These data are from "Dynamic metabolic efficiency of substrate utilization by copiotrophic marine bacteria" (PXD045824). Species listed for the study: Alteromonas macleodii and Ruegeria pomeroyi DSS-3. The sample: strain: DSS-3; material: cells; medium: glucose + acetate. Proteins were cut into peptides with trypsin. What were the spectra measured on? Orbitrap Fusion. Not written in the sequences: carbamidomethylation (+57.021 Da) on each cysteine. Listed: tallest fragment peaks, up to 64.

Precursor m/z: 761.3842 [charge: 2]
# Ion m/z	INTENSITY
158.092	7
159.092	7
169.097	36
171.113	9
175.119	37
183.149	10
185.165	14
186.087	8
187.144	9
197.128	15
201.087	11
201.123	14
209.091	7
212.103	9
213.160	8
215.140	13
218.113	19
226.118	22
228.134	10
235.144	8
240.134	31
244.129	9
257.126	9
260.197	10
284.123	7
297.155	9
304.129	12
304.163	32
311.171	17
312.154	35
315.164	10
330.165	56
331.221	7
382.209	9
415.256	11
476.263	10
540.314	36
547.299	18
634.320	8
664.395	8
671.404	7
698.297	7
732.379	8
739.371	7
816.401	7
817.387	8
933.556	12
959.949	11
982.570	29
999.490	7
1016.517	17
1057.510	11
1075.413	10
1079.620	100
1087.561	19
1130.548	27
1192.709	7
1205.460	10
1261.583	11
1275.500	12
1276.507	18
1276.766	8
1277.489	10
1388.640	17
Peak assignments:
y1 175.12
y5 671.40
y8 1016.52
y9 1087.56
y1-NH3 158.09
y8-NH3 999.49
b3-H2O 304.13
Possible sequences:
1. GTYLATEDVHFIR (0.90)
PTMs: none | Calculated mass: 1520.7623 Da | Precursor mass error: -5.6 ppm | Intensity explained: 11% | Source protein: Uncharacterized protein (SPOA0123, Q5LLA3) | Location: 735-747 | Order not shown by the fragments: G1-L4, T6-D8, V9-I12
Probably co-isolated: LTDLPPTRPLSIAQ, 2+, precursor 761.44. Ions: b2 215.14, y2 218.11, b3 330.17, y9 982.57, y10 1079.62, y11 1192.71